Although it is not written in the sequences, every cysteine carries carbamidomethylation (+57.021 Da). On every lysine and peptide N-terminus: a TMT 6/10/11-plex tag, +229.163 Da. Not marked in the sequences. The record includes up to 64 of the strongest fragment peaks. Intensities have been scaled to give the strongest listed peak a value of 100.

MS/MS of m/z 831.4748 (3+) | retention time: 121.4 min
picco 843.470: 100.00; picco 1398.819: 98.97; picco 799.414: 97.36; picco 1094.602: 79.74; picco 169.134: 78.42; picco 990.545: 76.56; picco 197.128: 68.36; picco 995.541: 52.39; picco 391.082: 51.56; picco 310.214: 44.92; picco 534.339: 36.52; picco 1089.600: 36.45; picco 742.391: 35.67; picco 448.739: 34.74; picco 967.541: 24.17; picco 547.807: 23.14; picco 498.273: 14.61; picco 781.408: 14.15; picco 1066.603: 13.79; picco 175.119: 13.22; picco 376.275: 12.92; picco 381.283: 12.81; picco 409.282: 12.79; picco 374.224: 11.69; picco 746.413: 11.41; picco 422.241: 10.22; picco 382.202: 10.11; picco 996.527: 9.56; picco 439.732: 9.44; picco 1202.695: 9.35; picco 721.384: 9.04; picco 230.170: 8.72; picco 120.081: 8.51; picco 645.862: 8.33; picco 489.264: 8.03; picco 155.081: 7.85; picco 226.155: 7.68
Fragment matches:
mz,ion
175.12,y1+ +R
534.34,y4+ +LVF
746.41,y6+ +PD
843.47,y7+ +P
422.24,y7++
990.55,y8+ +F
1089.60,y9+ +V
1202.70,y10+ +L
1398.82,y12+ +PV
374.22,b2+ +GS
742.39,b6+
799.41,b7+ +G
995.54,b9+ +PV
1094.60,b10+ +V
781.41,b7-H2O+
967.54,a9+
1066.60,a10+
155.08,GP internal
169.13,PV-CO internal
197.13,PV internal
310.21,PVL internal
409.28,VPVL internal
120.08,imm(F)
230.17,whole tag
Sequence: GSPPSSGPVVPVLVFPPDLVFR (near certain)
Precursor error: -0.6 ppm
Share of listed intensity explained: 82%
Backbone bonds with an ion: 12 of 21
Species: Mus musculus

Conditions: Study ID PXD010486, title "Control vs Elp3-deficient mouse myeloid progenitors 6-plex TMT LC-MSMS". Derived from Mus musculus. The study asks how loss of the tRNA-modifying Elongator subunit Elp3 changes the proteome of mouse bone marrow myeloid progenitors. Three pooled control (Elp3fl/fl) and three Elp3-deficient (Elp3fl/fl vav-iCre) samples were labelled with TMT 6-plex, combined and analysed together. The sample: material: bone marrow myeloid progenitor cells (Lineage- Sca1- Kit+); genotypes mixed: control (Elp3 floxed) and Elp3-deficient (Elp3 floxed vav-iCre), 3 each. Proteolysis was carried out with trypsin. These spectra were measured on Q Exactive.